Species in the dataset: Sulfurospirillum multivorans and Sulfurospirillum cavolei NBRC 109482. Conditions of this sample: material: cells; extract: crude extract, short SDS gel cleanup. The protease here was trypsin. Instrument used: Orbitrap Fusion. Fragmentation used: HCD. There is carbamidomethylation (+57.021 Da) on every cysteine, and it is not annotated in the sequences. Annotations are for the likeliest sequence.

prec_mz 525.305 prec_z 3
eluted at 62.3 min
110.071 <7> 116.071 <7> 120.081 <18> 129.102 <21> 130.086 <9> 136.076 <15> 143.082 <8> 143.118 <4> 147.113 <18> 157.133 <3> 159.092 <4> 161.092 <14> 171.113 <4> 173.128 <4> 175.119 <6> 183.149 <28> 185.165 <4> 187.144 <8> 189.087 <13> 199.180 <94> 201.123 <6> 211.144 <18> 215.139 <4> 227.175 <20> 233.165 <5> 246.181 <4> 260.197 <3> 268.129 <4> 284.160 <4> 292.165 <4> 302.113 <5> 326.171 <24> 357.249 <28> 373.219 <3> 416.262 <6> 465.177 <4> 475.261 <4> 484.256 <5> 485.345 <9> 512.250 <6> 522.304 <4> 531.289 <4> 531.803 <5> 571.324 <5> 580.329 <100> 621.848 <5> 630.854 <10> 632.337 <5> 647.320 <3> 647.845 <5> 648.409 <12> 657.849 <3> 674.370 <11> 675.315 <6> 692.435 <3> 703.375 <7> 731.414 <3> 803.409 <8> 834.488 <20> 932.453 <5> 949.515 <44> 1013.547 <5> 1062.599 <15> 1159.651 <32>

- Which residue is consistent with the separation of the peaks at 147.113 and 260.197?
  The peaks are 113.084 apart, matching leucine or isoleucine (L/I) with residue mass 113.084.

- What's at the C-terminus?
  Lysine, symbol K.

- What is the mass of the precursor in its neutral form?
  A neutral mass of 1572.893 Da follows from (m/z − 1.00728) × 3.

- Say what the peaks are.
  147.113 = y1 +K, 260.197 = y2 +L, 357.249 = y3 +P, 485.345 = y4 +K, 648.409 = y5 +Y, 834.488 = y6 +W, 949.515 = y7 +D, 475.261 = y7(2+), 1062.599 = y8 +L, 531.803 = y8(2+), 1159.651 = y9 +P, 580.329 = y9(2+), 630.854 = y10(2+) +T, 674.370 = y11(2+) +S, 227.175 = b2 +II, 129.102 = y1-H2O, 130.086 = y1-NH3, 571.324 = y9-H2O(2+), 621.848 = y10-H2O(2+), 199.180 = a2, 161.092 = internal ST-CO, 173.128 = internal IS-CO, 183.149 = internal PL-CO, 189.087 = internal ST, 201.123 = internal IS, 211.144 = internal PL, 292.165 = internal YK, 302.113 = internal DW, 326.171 = internal PLD, 465.177 = internal DWY, 512.250 = internal PLDW, 675.315 = internal PLDWY, 803.409 = internal PLDWYK, 136.076 = imm(Y), 159.092 = imm(W)

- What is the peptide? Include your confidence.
  IISTPLDWYKPLK - 99%